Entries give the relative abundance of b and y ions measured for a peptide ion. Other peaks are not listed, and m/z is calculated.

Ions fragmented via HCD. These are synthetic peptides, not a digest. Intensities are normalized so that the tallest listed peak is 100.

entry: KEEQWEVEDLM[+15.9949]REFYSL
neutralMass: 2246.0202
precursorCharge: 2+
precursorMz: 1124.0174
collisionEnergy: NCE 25
[929.436,20.0] b7
[933.422,60.0] b14^2+
[1014.954,100.0] b15^2+
[1058.479,80.0] b8
[1074.529,40.0] y8
[1173.506,20.0] b9

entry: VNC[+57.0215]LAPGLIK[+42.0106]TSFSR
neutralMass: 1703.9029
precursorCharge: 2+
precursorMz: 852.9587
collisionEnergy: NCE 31
[175.119,1.0] y1
[214.119,5.0] b2
[374.149,17.0] b3
[487.233,3.0] b4
[496.251,2.0] y4
[558.270,3.0] b5
[574.327,7.0] y10^2+
[597.299,4.0] y5
[609.846,2.0] y11^2+
[767.405,6.0] y6
[880.489,6.0] y7
[993.573,2.0] y8
[1050.594,4.0] y9
[1147.647,100.0] y10
[1218.684,26.0] y11
[1331.768,6.0] y12
[1491.799,2.0] y13

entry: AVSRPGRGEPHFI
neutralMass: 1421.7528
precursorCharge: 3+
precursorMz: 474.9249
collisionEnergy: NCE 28
[132.102,2.0] y1
[171.113,1.0] b2
[279.170,12.0] y2
[455.746,13.0] b9^2+
[504.273,6.0] b10^2+
[513.282,3.0] y4
[572.802,100.0] b11^2+
[626.831,2.0] y11^2+
[646.336,7.0] b12^2+

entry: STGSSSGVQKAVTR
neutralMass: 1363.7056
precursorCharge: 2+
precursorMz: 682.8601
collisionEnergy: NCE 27
[175.119,12.0] y1
[189.087,16.0] b2
[276.167,18.0] y2
[333.140,8.0] b4
[375.235,12.0] y3
[446.272,30.0] y4
[473.277,10.0] y9^2+
[516.793,23.0] y10^2+
[560.309,29.0] y11^2+
[574.367,16.0] y5
[588.820,100.0] y12^2+
[639.344,21.0] y13^2+
[663.294,9.0] b8
[702.426,37.0] y6
[801.494,13.0] y7
[858.516,34.0] y8
[919.448,6.0] b10
[945.548,35.0] y9
[990.485,7.0] b11
[1032.580,32.0] y10
[1089.553,8.0] b12
[1119.612,10.0] y11
[1176.633,23.0] y12
[1190.601,4.0] b13

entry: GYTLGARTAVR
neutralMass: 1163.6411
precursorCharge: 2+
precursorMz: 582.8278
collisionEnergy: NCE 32
[175.119,100.0] y1
[221.092,27.0] b2
[274.187,1.0] y2
[322.140,40.0] b3
[337.209,2.0] y6^2+
[345.224,4.0] y3
[365.720,5.0] y7^2+
[422.262,8.0] y8^2+
[435.224,2.0] b4
[446.272,10.0] y4
[472.785,10.0] y9^2+
[554.317,3.0] y10^2+
[719.383,5.0] b7
[730.432,7.0] y7
[843.516,3.0] y8
[891.468,11.0] b9
[944.564,3.0] y9
[990.537,44.0] b10

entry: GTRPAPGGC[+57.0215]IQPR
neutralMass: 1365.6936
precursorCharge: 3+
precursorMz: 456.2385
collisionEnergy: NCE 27
[136.589,4.0] y2^2+
[175.119,13.0] y1
[257.161,10.0] y4^2+
[272.172,60.0] y2
[290.664,13.0] b6^2+
[315.178,10.0] b3
[319.174,14.0] b7^2+
[337.176,8.0] y5^2+
[347.685,26.0] b8^2+
[400.230,72.0] y3
[427.701,25.0] b9^2+
[442.724,38.0] y8^2+
[483.267,96.0] b5
[513.314,100.0] y4
[548.272,4.0] b11^2+
[604.819,6.0] y11^2+
[637.342,26.0] b7
[673.345,27.0] y5
[694.363,43.0] b8
[730.366,26.0] y6
[787.388,48.0] y7
[854.394,34.0] b9
[967.478,5.0] b10

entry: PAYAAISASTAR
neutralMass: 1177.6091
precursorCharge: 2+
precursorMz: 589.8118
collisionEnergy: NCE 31
[169.097,100.0] b2
[175.119,6.0] y1
[246.156,2.0] y2
[332.160,67.0] b3
[347.204,3.0] y3
[403.198,42.0] b4
[434.236,10.0] y4
[474.235,46.0] b5
[505.273,19.0] y5
[505.767,2.0] y10^2+
[587.319,10.0] b6
[592.305,82.0] y6
[674.351,2.0] b7
[705.389,58.0] y7
[776.426,68.0] y8
[847.463,54.0] y9
[1010.527,54.0] y10
[1081.564,22.0] y11

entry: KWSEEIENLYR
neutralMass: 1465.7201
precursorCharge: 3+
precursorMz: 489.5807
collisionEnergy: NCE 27
[175.119,20.0] y1
[226.137,2.0] y3^2+
[266.132,5.0] b4^2+
[283.158,3.0] y4^2+
[315.182,5.0] b2
[330.653,3.0] b5^2+
[338.182,49.0] y2
[347.680,2.0] y5^2+
[402.214,3.0] b3
[404.222,3.0] y6^2+
[451.266,29.0] y3
[531.256,17.0] b4
[565.309,100.0] y4
[660.299,100.0] b5
[694.352,73.0] y5
[773.383,38.0] b6
[807.436,7.0] y6
[902.425,10.0] b7
[1016.468,8.0] b8

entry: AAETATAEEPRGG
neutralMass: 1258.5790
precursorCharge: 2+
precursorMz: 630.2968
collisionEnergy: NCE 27
[143.081,27.0] b2
[272.124,19.0] b3
[289.162,2.0] y3
[373.172,19.0] b4
[386.215,42.0] y4
[444.209,18.0] b5
[494.738,3.0] y10^2+
[515.257,22.0] y5
[545.257,7.0] b6
[559.260,5.0] y11^2+
[616.294,5.0] b7
[644.300,44.0] y6
[715.337,52.0] y7
[745.336,3.0] b8
[816.385,100.0] y8
[874.379,3.0] b9
[887.422,45.0] y9
[971.432,2.0] b10
[988.469,38.0] y10
[1117.512,8.0] y11

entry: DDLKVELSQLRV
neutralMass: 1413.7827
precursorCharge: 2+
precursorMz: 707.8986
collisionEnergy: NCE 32
[231.061,11.0] b2
[274.187,4.0] y2
[344.145,9.0] b3
[387.271,4.0] y3
[472.240,7.0] b4
[515.330,5.0] y4
[536.330,34.0] y9^2+
[571.309,24.0] b5
[592.872,24.0] y10^2+
[602.362,25.0] y5
[649.359,4.0] b11^2+
[650.385,7.0] y11^2+
[700.351,6.0] b6
[715.446,30.0] y6
[813.435,2.0] b7
[844.489,95.0] y7
[943.557,100.0] y8
[1071.652,16.0] y9
[1184.736,1.0] y10

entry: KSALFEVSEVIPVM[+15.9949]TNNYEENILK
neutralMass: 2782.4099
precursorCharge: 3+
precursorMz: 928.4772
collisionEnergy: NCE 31
[147.113,34.0] y1
[260.197,36.0] y2
[287.171,7.0] b3
[373.281,7.0] y3
[400.255,14.0] b4
[487.324,15.0] y4
[547.324,12.0] b5
[616.366,21.0] y5
[676.366,24.0] b6
[745.409,26.0] y6
[775.435,30.0] b7
[790.885,43.0] y13^2+
[847.427,7.0] y14^2+
[862.467,18.0] b8
[896.961,7.0] y15^2+
[908.472,22.0] y7
[991.509,86.0] b9
[1022.515,28.0] y8
[1054.533,8.0] y18^2+
[1090.578,100.0] b10
[1136.558,20.0] y9
[1203.662,47.0] b11
[1237.606,30.0] y10
[1384.641,16.0] y11
[1483.710,6.0] y12
[1580.762,21.0] y13

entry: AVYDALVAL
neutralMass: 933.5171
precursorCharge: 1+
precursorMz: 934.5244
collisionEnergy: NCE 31
[171.113,14.0] b2
[203.139,4.0] y2
[302.207,2.0] y3
[334.176,5.0] b3
[415.292,3.0] y4
[449.203,40.0] b4
[520.240,88.0] b5
[633.324,100.0] b6
[732.393,24.0] b7
[803.430,5.0] b8

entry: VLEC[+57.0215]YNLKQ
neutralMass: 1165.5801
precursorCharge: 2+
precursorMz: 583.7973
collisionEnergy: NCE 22
[147.076,84.0] y1
[213.160,15.0] b2
[275.171,6.0] y2
[342.202,5.0] b3
[388.255,2.0] y3
[477.721,7.0] y7^2+
[502.233,3.0] b4
[510.763,23.0] b8^2+
[534.263,5.0] y8^2+
[665.362,4.0] y5
[779.339,2.0] b6
[825.392,9.0] y6
[892.423,5.0] b7
[954.435,29.0] y7
[1020.518,100.0] b8
[1067.519,2.0] y8

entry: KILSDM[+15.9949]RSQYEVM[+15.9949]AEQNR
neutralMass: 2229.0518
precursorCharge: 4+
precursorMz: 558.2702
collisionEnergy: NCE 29
[175.119,10.7] y1
[242.186,2.4] b2
[289.162,4.8] y2
[309.154,2.4] y5^2+
[382.671,14.3] y6^2+
[417.220,35.7] y3
[432.206,4.8] y7^2+
[538.282,33.3] b9^2+
[538.594,2.4] b13^3+
[546.263,36.9] y4
[557.329,7.1] b5
[617.300,84.5] y5
[619.814,34.5] b10^2+
[642.288,11.9] y10^2+
[684.335,100.0] b11^2+
[701.326,29.8] y17^3+
[733.869,65.5] b12^2+
[764.336,23.8] y6
[807.387,10.7] b13^2+
[842.905,7.1] b14^2+
[863.404,2.4] y7